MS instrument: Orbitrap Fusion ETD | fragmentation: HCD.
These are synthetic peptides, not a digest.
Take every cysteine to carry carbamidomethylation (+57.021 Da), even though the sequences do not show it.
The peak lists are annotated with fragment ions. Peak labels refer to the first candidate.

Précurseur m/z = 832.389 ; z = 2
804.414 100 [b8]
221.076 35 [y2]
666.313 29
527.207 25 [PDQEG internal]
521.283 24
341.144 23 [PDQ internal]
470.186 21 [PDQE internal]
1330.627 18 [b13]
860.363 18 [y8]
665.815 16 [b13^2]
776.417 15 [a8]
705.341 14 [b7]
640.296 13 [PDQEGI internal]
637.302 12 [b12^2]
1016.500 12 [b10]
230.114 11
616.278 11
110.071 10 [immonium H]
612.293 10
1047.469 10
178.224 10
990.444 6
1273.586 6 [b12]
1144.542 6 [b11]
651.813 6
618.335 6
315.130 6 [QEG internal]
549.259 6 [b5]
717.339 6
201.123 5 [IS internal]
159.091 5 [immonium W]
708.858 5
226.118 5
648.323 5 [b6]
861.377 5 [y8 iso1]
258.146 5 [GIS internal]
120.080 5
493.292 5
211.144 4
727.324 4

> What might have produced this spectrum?
WPHGAVGVPDQEGISD (prob. 0.99)

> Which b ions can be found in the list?
b5, b6, b7, b8, b10, b11, b12 and b13.